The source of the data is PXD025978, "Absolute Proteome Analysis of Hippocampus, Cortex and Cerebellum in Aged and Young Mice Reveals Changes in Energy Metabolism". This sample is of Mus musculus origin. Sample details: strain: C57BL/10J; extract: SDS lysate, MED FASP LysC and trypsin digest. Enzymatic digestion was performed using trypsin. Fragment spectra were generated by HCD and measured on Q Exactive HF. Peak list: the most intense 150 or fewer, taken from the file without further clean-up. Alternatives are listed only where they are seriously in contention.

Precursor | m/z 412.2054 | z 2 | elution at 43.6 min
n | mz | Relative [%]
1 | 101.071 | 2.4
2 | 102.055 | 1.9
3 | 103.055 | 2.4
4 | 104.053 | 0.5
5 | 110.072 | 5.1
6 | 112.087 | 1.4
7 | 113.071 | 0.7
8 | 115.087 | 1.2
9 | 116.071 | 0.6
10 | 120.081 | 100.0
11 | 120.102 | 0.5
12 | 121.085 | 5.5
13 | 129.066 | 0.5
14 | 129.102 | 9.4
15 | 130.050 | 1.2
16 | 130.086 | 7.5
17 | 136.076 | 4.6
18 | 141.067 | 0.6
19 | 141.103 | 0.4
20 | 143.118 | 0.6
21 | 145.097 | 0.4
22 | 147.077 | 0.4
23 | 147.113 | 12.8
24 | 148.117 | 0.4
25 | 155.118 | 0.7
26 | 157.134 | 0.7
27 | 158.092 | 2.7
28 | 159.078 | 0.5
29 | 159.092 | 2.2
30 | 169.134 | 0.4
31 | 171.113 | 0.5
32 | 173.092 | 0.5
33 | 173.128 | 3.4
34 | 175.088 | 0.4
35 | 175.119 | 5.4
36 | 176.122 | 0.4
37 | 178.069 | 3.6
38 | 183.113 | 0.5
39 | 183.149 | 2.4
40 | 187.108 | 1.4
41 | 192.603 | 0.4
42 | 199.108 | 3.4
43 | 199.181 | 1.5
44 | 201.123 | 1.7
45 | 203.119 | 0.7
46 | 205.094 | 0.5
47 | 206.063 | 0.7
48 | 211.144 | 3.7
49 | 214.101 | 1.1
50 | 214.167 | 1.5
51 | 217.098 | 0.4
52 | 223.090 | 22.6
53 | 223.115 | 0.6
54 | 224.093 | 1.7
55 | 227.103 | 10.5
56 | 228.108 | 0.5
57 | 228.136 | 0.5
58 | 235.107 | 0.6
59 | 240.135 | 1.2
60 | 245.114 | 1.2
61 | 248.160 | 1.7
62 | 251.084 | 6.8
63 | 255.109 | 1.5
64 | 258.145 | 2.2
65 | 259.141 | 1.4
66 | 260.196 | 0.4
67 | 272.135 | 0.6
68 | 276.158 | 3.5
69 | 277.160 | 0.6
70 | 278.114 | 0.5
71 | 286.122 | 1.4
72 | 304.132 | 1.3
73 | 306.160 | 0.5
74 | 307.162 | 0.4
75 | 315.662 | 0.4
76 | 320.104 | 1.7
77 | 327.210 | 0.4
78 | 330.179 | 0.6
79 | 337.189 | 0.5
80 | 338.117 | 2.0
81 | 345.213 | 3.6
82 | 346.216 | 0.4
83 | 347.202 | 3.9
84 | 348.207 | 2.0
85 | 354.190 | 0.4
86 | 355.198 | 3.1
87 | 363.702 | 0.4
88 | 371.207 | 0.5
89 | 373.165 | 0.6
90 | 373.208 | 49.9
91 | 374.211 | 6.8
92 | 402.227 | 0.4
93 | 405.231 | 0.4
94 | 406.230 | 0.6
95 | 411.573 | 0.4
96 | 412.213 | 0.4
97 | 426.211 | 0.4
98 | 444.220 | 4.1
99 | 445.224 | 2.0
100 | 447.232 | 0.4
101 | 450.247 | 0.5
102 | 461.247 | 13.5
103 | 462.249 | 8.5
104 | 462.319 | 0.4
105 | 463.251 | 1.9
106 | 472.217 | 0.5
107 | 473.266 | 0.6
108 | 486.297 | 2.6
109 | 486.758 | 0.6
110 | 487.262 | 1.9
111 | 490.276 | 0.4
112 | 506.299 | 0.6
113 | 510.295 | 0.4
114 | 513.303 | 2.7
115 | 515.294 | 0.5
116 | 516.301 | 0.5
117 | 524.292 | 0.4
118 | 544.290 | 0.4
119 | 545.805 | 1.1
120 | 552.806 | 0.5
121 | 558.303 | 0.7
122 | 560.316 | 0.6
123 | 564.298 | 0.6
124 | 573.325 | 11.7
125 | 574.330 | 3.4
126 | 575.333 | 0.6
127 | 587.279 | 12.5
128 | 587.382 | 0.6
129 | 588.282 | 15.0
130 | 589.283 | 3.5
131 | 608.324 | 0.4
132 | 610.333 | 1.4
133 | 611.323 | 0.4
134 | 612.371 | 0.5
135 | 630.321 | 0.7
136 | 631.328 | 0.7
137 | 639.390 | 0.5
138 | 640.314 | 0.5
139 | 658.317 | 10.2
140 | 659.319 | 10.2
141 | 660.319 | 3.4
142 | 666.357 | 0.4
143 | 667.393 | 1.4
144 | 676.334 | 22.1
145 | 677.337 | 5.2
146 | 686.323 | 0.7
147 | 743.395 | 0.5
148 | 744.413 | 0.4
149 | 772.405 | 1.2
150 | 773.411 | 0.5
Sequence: FCSLPEK
P(correct): 99%
Not ruled out: none
PTMs: none | Calculated mass: 822.3946 Da | Precursor error: +2.0 ppm | Intensity explained: 65% | Bonds covered: 6 of 6 | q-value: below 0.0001 | Source protein: Tripeptidyl-peptidase 2 (Tpp2, Q64514) | Location: 709-715 | Protein's organism: Mus musculus | Measured neutral mass: 822.396 Da
What each peak is:
102.06: imm. E
120.08: imm. F
121.09: imm. F isotope
129.10: y(1)-H2O
130.09: y(1)-NH3
147.11: y(1)
148.12: y(1) isotope
173.13: int(SL-CO)
183.11: int(SL-H2O)
183.15: int(LP-CO)
199.11: int(PE-CO)
201.12: int(SL)
211.14: int(LP)
223.09: a(2)
224.09: a(2) isotope
227.10: int(PE)
228.11: int(PE) isotope
251.08: b(2)
258.15: y(2)-H2O
276.16: y(2)
277.16: y(2) isotope
286.12: int(CSL-H2O)
304.13: int(CSL)
320.10: b(3)-H2O
338.12: b(3)
355.20: y(3)-H2O
373.21: y(3)
374.21: y(3) isotope
486.30: y(4)
573.33: y(5)
574.33: y(5) isotope
575.33: y(5) 2nd isotope
658.32: y(6)-H2O
676.33: y(6)
677.34: y(6) isotope